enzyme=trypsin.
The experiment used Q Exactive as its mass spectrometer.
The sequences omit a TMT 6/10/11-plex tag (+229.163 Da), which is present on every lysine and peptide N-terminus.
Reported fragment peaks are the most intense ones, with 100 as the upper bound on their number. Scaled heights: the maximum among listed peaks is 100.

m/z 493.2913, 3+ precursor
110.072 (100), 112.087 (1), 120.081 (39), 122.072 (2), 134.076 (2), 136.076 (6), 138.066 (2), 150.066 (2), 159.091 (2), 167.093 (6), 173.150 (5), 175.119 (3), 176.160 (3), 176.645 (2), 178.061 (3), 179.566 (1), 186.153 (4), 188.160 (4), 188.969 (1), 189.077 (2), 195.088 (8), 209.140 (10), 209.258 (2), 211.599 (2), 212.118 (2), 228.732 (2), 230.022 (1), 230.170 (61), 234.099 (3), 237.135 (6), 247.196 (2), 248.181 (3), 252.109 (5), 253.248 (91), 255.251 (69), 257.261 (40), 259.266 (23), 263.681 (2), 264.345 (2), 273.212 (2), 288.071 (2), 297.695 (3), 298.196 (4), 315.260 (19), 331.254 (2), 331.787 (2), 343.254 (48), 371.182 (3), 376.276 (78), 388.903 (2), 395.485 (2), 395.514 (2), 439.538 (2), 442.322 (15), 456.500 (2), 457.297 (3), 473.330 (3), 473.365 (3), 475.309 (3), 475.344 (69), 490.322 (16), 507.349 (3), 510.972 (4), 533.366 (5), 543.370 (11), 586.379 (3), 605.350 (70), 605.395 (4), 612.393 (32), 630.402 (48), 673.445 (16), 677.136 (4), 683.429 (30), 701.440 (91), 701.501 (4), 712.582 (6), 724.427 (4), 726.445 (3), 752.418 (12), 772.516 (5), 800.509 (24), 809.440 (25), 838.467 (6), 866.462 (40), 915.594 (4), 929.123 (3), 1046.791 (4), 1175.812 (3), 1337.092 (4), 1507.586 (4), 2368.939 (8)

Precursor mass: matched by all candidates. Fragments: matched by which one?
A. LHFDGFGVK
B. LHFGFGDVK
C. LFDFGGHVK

Option C: LFDFGGHVK. Matching b and y ions: 3 for A, 3 for B and 9 for C.

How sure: high
Interpreted peaks: 110.072 (imm(H)); 120.081 (imm(F)); 167.093 (internal GH-CO); 195.088 (internal GH); 209.140 (internal HV-CO); 230.170 (intact tag); 237.135 (internal HV); 252.109 (internal GGH); 315.260 (a_1); 343.254 (b_1); 376.276 (y_1); 475.344 (y_2); 490.322 (b_2); 605.350 (b_3); 724.427 (a_4); 726.445 (y_5); 752.418 (b_4); 809.440 (b_5); 838.467 (a_6); 866.462 (b_6)